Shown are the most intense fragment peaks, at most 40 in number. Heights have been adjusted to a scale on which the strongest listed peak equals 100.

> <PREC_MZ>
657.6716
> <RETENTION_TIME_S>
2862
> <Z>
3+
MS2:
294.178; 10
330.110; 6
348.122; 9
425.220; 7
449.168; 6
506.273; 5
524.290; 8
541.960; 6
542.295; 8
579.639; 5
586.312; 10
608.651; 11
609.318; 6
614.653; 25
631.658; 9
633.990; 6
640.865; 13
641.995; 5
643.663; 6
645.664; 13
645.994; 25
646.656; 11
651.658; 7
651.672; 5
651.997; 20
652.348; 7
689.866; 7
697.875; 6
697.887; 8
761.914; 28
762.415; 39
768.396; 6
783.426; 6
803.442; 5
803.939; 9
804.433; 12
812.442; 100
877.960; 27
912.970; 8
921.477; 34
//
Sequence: [Acetyl]-SSMTQNLREVMKVMFK
How sure: almost certain
Close rivals: nothing close
PTMs: acetylation on the N-terminus
Molecular formula: C84H143N23O25S3
Precursor mass error: +7.2 ppm
Matched intensity: 73%
Bonds covered: 11 of 15
Protein: Acyl-coenzyme A thioesterase 13 (Acot13, Q9CQR4)
Measured neutral mass: 1969.993 Da
Order not fixed by the main ion series: L7-R8, E9-V10, M11-K12, F15-K16
Fragment annotation:
294.178	y2
330.110	b3-H2O
348.122	b3
425.220	y3
449.168	b4
506.273	y8^2
524.290	y4
541.960	y13^3
542.295	y13^3 13C
614.653	y15^3
640.865	y10^2
651.658	parent-H2O^3
651.997	parent-NH3^3
697.887	y11^2
761.914	y12^2
762.415	y12^2 13C
783.426	y6
803.442	y13-H2O^2
803.939	y13-H2O^2 13C
812.442	y13^2
877.960	y14^2
912.970	y15-NH3^2
921.477	y15^2

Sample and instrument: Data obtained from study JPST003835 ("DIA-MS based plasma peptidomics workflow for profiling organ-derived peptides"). The specimen is from Mus musculus. Sample conditions: material: cerebellum; extract: endogenous peptide extract. The peptides went into the measurement without being digested by a protease. Instrument | timsTOF HT.